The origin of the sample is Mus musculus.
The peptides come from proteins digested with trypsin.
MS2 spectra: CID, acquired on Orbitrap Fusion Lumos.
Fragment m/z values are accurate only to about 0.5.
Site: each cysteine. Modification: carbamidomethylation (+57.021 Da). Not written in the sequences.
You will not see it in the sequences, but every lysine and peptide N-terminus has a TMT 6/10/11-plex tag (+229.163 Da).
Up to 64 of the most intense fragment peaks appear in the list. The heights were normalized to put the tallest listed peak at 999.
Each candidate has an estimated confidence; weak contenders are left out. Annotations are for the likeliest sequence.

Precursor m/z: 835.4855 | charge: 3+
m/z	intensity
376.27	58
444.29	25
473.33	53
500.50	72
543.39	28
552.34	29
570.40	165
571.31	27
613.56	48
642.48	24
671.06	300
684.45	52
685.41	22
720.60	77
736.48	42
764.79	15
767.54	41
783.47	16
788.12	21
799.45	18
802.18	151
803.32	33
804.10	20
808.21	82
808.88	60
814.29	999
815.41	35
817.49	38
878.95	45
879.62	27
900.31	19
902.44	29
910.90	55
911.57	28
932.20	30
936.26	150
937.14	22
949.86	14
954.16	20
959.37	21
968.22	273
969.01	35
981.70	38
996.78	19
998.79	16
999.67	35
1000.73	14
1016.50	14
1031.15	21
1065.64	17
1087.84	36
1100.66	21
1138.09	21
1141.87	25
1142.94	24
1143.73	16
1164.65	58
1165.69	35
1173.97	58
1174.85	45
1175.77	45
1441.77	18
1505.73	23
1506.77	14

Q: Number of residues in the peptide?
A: It contains 16 residues.

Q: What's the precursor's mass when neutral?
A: By the relation M = (m/z − 1.00728) × 3, M is 2503.435 Da.

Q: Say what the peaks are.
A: b8++ at 671.06, b13++ at 968.22, y3+ at 570.40, b10++ at 802.18, b9++ at 720.60, b5++ at 500.50, y8+ at 1164.65, y1+ at 376.27, y2+ at 473.33, y4+ at 684.45, b7++ at 613.56, y15++ at 1087.84, b5+ at 999.67, y8+ iso1 at 1165.69, y12++ at 932.20, y3-H2O+ at 552.34, y6+ at 902.44, b3+ at 543.39, y3+ iso1 at 571.31, b2+ at 444.29, b4+ at 642.48, y11+ at 1505.73, y4+ iso1 at 685.41, y14++ at 1031.15, y11+ iso1 at 1506.77, b5+ iso1 at 1000.73

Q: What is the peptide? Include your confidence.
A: TLVVKPEDVYAM[Oxidation]NPPK (near certain)